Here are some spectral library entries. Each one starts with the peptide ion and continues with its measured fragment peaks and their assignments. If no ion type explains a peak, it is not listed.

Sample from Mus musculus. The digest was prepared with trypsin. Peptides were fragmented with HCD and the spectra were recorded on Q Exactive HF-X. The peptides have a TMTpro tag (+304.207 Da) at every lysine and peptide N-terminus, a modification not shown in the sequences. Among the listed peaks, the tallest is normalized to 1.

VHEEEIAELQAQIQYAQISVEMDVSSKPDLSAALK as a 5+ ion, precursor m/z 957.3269
{110.0724, 0.35} <immonium H>
{136.0768, 0.46} <immonium Y>
{200.1045, 0.18} <int(QA)>
{213.0888, 0.15} <int(PD)>
{242.1514, 0.25} <int(LQ)>
{316.1542, 0.13} <int(SVE)>
{404.2893, 0.18} <b1>
{451.3261, 0.63} <y1>
{464.7440, 0.54} <b5++>
{521.2843, 0.35} <b6++>
{556.8065, 0.24} <b7++>
{564.4111, 0.24} <y2>
{621.3257, 1.00} <b8++>
{635.4481, 0.20} <y3>
{677.8687, 0.35} <b9++>
{741.8983, 0.58} <b10++>
{775.4955, 0.15} <y5-H2O>
{776.0004, 0.21} <y9++>
{777.4150, 0.45} <b11++>
{819.5186, 0.18} <y10++>
{841.4452, 0.59} <b12++>
{863.0316, 0.36} <y11++>
{897.9875, 0.33} <b13++>
{906.6078, 0.18} <y6>
{962.0129, 0.27} <b14++>
{970.0839, 0.22} <y13++>
{1043.5536, 0.16} <b15++>
{1079.0623, 0.15} <b16++>
{1100.1212, 0.29} <y15++>
{1118.6801, 0.52} <y8>
{1149.6591, 0.19} <y16++>
{1241.6385, 0.15} <b8>
Confidence in the match: 0.99